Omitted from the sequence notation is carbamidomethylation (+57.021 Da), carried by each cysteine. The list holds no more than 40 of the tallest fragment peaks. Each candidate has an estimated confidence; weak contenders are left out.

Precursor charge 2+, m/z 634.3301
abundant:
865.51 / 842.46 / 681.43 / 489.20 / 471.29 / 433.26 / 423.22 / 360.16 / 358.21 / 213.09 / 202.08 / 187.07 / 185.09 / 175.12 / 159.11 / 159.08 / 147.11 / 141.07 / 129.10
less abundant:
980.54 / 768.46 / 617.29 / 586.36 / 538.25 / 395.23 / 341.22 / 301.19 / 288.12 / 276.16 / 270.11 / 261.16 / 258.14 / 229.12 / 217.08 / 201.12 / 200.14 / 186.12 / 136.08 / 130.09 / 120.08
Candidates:
#1 GETDPSPIIGPGK: 99%
Mods: none | Chemical formula: C55H90N14O20 | Error: +0.1 ppm | Bonds covered: 9 of 12 | Taxon: Fervidobacterium pennivorans | Measured neutral mass: 1266.646 Da
Marked peaks: 129.10 is y1-H2O, 130.09 is y1-NH3, 147.11 is y1, 159.08 is a2, 185.09 is internal PS, 186.12 is y2-H2O, 187.07 is b2, 213.09 is internal DP, 217.08 is internal TD, 270.11 is b3-H2O, 288.12 is b3, 301.19 is y3, 341.22 is y7++, 358.21 is y4, 395.23 is internal PSPI, 433.26 is y9++, 471.29 is y5, 681.43 is y7, 768.46 is y8, 865.51 is y9, 980.54 is y10

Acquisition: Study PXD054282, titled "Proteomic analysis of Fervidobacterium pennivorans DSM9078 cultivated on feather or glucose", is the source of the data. The sample under study is from Fervidobacterium pennivorans DSM 9078. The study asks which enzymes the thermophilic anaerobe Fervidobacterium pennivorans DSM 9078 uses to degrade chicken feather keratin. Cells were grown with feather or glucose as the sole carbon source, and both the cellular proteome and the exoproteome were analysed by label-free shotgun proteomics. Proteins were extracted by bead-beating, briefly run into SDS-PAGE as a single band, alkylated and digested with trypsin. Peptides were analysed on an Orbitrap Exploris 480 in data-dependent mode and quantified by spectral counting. Recorded for this sample: strain: DSM 9078; genome: CP003260. The digestion used trypsin. MS used: Orbitrap Exploris 480.